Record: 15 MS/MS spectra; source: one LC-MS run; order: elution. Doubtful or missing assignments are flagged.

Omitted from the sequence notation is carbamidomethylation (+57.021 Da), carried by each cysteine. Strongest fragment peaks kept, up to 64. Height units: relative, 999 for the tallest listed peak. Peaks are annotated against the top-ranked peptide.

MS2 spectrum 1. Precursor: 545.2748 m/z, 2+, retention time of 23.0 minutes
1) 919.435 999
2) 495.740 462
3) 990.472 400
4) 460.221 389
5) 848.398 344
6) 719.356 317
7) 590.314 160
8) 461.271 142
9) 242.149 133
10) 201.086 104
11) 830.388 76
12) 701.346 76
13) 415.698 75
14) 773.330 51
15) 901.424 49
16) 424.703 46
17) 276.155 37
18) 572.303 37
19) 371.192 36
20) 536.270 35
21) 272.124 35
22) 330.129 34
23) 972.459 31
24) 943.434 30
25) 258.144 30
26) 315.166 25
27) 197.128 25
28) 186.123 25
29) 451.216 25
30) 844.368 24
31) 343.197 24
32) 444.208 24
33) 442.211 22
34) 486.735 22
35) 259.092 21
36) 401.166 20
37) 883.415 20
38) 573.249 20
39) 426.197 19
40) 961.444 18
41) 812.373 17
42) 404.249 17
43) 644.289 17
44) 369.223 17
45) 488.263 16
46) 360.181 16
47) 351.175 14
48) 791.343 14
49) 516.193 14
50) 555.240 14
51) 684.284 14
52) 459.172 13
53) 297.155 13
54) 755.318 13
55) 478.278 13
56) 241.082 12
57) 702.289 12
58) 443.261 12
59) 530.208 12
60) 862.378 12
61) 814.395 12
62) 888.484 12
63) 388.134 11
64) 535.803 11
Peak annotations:
343.197: y6-18^2
443.261: y4-18
461.271: y4
536.270: parent-18^2
572.303: y5-18
590.314: y5
943.434: b9
Ranking:
#1 DAEALEDKAK [55%]

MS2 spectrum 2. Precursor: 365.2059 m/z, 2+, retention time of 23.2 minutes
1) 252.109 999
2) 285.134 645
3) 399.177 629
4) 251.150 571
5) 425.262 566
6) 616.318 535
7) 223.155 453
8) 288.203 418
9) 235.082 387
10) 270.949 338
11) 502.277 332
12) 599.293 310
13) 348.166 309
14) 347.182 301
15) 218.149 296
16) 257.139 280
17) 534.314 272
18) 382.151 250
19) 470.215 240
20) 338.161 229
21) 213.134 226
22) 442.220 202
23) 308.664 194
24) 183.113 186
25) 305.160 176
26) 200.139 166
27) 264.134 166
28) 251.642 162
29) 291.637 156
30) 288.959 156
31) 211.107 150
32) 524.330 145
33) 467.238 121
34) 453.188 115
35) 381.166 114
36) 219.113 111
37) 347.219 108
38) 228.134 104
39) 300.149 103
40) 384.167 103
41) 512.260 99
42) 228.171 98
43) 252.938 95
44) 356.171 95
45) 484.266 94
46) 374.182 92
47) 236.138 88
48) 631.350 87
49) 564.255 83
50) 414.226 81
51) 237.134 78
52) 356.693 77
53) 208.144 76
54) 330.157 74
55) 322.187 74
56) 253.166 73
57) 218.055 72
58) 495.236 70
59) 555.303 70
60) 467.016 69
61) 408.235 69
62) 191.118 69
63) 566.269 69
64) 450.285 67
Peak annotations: none
Ranking: unknown

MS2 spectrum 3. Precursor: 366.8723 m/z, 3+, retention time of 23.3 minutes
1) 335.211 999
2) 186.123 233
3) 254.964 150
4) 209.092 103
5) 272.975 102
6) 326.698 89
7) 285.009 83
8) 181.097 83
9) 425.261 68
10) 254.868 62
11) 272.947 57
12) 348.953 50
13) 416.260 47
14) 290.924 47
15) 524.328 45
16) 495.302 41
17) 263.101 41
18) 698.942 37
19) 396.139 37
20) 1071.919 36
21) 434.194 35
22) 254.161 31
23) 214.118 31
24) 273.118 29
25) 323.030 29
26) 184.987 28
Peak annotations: none
Ranking: not identified

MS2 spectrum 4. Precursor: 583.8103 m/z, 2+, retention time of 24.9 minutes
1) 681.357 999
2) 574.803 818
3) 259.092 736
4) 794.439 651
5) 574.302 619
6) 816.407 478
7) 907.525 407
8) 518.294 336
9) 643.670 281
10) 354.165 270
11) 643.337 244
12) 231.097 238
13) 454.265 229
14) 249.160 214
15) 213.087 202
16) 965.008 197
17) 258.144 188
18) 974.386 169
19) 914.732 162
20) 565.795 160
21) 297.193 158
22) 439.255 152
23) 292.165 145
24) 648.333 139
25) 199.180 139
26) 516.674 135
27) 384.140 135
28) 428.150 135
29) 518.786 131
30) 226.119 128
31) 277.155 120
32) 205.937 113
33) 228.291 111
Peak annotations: none
Ranking: not identified

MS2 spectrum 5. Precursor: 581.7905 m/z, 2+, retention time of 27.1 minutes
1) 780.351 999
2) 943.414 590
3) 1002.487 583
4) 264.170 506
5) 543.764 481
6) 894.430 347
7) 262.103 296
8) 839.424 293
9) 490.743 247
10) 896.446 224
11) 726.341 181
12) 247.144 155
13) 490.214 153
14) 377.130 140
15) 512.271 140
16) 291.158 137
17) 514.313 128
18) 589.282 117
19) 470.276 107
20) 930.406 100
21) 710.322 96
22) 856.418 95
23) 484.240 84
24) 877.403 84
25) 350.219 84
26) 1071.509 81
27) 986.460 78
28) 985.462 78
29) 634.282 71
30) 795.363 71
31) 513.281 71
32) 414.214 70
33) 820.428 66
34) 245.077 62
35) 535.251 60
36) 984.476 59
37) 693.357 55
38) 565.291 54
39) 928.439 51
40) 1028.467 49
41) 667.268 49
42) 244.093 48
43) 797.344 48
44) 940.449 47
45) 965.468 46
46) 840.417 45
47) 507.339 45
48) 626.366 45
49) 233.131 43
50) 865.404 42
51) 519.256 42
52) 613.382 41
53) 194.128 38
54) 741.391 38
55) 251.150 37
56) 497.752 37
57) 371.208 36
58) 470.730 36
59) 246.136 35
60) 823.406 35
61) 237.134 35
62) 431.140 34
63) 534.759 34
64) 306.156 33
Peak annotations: none
Ranking: no peptide assigned

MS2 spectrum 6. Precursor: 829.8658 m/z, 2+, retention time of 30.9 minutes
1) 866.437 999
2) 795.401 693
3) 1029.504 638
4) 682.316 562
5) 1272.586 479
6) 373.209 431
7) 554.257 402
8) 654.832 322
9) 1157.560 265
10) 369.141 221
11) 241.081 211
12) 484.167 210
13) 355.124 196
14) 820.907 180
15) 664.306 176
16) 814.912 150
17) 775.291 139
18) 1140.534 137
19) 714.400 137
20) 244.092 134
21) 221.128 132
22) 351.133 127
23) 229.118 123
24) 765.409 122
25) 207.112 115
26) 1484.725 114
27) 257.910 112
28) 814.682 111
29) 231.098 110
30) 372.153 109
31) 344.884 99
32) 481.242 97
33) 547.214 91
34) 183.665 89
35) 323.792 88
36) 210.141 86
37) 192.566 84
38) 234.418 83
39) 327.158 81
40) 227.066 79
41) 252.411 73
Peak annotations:
231.098: a2
241.081: b2-18
244.092: int(QD)
369.141: b3-18
372.153: int(QDQ)
484.167: b4-18
554.257: y4
664.306: y5-18
682.316: y5
775.291: b6-18
795.401: y6
866.437: y7
1029.504: y8
1140.534: y9-17
1157.560: y9
1272.586: y10
Ranking:
#1 EEQDQYAIQSYER [99%]
Molecular formula: C70H103N19O28; Precursor error: -3.0 ppm; Share of listed intensity explained: 62%; Bonds covered: 7 of 12; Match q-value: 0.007; Protein: acetyl-CoA C-acetyltransferase (CTHT_0034340, G0S665); Order taken from the database: E1-Q3, S10-R13

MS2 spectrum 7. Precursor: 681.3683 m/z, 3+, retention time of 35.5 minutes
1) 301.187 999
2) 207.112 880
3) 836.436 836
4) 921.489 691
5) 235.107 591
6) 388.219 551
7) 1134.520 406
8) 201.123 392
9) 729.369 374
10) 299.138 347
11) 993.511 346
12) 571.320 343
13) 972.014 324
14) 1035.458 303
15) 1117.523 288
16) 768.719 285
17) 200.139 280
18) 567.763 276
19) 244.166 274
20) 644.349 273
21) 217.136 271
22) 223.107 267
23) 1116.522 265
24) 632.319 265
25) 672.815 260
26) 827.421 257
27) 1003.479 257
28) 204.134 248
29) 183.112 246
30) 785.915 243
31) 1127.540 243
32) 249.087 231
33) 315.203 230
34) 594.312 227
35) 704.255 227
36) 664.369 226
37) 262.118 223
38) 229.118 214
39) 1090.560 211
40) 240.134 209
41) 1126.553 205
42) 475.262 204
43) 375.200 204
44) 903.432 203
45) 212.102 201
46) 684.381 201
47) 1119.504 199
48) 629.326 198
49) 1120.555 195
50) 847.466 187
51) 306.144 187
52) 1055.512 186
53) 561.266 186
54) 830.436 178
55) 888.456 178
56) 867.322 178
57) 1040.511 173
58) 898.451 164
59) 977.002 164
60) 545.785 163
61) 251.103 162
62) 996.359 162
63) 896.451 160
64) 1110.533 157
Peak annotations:
183.112: b2-18
201.123: b2
240.134: b3-18
571.320: b11^2
644.349: y6
729.369: y13^2
785.915: y14^2
836.436: y15^2
921.489: y17^2
972.014: y18^2
Ranking:
#1 VTGITLGRNQTAWGNNALR [90%]
Molecular formula: C87H144N30O27; Precursor error: +0.7 ppm; Share of listed intensity explained: 22%; Bonds covered: 7 of 18; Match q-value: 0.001; Protein: sphingolipid C(9)-methyltransferase (CTHT_0071450, G0SFN1); Order taken from the database: G3-I4, G7-T11, A12-W13, G14-R19

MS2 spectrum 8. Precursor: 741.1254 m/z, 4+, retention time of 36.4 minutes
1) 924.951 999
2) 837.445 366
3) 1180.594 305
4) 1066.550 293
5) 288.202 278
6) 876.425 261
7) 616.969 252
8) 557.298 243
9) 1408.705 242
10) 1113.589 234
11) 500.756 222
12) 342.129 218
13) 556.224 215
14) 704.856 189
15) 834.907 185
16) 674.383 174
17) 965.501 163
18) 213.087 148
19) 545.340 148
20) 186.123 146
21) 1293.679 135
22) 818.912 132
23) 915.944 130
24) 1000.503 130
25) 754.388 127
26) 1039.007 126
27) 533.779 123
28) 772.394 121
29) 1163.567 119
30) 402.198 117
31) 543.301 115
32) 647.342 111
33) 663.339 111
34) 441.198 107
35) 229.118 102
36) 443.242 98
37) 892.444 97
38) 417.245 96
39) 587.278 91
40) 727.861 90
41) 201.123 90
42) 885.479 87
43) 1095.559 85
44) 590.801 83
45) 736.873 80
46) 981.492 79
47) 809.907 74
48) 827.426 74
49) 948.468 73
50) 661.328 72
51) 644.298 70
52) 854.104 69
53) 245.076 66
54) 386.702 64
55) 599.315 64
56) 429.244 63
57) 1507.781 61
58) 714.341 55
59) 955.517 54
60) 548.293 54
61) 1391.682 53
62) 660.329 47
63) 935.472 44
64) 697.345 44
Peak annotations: none
Ranking: unassigned

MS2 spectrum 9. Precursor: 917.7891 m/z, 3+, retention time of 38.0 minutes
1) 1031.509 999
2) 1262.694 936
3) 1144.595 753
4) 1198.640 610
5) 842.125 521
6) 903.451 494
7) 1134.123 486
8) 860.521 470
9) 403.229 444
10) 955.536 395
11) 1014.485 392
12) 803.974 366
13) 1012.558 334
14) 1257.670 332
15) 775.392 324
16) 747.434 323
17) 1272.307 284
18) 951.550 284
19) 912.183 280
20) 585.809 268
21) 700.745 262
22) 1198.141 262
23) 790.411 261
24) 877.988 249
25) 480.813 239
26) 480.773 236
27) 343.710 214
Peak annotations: none
Ranking: not identified

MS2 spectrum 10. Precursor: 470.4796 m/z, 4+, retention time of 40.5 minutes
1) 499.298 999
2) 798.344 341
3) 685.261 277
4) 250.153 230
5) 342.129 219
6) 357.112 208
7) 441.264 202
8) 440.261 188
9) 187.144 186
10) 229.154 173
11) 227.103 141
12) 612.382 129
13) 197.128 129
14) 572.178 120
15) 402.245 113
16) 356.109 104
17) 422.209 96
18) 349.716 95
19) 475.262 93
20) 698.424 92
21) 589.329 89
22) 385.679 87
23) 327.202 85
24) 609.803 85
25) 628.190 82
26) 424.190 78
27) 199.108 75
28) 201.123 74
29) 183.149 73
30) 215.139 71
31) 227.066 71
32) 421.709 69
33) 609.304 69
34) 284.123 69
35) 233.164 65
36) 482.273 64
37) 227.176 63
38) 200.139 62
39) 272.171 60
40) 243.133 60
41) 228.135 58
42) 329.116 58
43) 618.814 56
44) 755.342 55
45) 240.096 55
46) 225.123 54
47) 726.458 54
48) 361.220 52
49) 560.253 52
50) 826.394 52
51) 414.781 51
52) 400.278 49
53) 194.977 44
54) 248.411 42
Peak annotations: none
Ranking: no confident match

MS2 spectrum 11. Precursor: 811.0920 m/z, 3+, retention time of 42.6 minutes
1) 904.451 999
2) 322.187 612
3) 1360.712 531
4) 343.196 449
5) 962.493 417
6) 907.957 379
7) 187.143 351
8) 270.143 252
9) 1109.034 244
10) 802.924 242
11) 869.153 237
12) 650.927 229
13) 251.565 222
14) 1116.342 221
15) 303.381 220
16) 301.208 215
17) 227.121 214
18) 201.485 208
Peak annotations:
270.143: b3
322.187: y2
904.451: y8
1360.712: y12
Ranking:
#1 APTPAAPATGHVTILEPEALGDFR [60%]

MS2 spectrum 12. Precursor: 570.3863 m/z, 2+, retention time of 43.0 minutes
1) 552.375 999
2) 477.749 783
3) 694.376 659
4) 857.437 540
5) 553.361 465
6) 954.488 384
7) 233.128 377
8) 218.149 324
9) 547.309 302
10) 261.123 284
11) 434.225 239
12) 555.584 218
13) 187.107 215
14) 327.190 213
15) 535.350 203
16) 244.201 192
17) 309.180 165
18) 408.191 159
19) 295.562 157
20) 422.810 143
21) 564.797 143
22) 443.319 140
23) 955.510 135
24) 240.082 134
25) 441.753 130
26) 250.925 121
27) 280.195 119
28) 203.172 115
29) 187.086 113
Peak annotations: none
Ranking: no reliable match

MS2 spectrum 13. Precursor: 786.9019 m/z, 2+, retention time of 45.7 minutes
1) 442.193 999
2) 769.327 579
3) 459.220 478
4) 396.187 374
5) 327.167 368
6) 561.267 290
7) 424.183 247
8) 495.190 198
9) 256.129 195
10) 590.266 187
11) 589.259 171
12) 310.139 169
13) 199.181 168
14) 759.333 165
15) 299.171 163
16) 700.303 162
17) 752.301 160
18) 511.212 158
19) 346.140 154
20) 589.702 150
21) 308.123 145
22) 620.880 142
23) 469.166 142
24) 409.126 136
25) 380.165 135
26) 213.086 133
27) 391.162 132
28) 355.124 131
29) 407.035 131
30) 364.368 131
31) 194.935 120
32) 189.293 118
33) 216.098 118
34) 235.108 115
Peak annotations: none
Ranking: unidentified

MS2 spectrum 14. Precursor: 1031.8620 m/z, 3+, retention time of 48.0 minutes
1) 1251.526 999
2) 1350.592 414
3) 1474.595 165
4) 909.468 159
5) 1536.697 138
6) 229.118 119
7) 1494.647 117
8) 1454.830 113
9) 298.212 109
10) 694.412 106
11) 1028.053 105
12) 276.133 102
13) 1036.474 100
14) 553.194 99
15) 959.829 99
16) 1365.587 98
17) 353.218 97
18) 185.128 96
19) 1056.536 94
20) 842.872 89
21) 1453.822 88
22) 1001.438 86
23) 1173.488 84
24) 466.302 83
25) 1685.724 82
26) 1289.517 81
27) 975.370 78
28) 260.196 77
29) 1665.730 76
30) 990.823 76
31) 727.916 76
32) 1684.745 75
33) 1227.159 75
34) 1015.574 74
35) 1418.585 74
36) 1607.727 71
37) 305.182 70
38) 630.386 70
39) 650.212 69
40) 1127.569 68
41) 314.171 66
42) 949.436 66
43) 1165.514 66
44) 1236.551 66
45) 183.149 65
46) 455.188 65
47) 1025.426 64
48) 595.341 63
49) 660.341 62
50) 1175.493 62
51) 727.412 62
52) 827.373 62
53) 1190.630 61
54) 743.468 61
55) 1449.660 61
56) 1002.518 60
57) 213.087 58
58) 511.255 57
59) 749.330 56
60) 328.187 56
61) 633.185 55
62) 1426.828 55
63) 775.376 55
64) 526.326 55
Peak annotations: none
Ranking: no confident match
Part of the spectrum fits: AELAAIEEAESSLADEMQR (2+), giving b3 314.171, y6 749.330, y8 949.436, y9 1036.474, y10 1165.514, y11 1236.551, y12 1365.587, y13 1494.647, y14 1607.727

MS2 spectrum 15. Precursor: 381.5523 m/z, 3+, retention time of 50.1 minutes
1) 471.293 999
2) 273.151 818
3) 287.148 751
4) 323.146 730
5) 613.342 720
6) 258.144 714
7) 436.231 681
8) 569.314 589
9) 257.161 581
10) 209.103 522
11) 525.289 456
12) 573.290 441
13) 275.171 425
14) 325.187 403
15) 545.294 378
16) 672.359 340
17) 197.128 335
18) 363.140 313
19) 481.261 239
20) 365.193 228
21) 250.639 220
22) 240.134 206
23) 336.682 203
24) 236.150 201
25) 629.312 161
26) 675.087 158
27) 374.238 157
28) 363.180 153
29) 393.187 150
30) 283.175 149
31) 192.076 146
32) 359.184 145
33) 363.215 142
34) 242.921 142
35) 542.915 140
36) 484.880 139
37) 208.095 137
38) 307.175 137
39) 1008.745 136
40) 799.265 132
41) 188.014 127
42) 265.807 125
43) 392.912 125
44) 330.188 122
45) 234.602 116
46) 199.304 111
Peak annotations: none
Ranking: none found

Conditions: Sample origin: Thermochaetoides thermophila. Purified complex I reduced with TCEP, alkylated with IAA, digested on S-Trap, C18 desalted; nanoLC on 50 cm C18 column, 45 min gradient, Orbitrap Fusion Lumos data-dependent HCD. The sample: material: purified mitochondrial complex I. Proteolysis: trypsin. Instrument: Orbitrap Fusion Lumos (fragmentation by HCD).